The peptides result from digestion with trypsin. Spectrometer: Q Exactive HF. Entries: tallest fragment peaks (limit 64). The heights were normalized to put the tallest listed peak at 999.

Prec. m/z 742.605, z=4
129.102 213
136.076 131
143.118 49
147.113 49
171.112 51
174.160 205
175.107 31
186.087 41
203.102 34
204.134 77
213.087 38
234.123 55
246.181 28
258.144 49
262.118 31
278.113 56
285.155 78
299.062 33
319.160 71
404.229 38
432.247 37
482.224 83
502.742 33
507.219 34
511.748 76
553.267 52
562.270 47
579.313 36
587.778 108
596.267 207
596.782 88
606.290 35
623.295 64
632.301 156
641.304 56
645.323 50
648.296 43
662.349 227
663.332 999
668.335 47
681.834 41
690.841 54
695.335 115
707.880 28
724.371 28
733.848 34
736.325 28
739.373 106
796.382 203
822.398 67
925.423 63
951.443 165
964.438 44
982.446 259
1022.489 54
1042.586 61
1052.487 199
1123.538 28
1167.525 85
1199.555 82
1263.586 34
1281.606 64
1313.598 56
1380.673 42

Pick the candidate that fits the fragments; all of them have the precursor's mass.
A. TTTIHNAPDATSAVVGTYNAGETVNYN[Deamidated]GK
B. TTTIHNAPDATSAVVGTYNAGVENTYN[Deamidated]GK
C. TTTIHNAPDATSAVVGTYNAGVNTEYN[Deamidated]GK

Answer: A

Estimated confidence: 0.99
Identified fragments: y1-18 129.102, immonium Y 136.076, internal-AV-28 143.118, y1 147.113, internal-AV 171.112, a2 175.107, internal-NA 186.087, b2 203.102, y2 204.134, internal-PD 213.087, internal-SAV 258.144, internal-YN 278.113, y3 319.160, y4 482.224, b10-18^2 502.742, b10^2 511.748, b11-18^2 553.267, b11^2 562.270, y5 596.267, b12-18^2 596.782, b13-18^2 632.301, b13^2 641.304, b6 668.335, b14-18^2 681.834, b14^2 690.841, y6 695.335, y14-17^2 736.325, b7 739.373, y7 796.382, y8 925.423, b9 951.443, y9-18 964.438, y9 982.446, b10 1022.489, b11 1123.538, y11 1167.525, b13-18 1263.586, b13 1281.606, b14 1380.673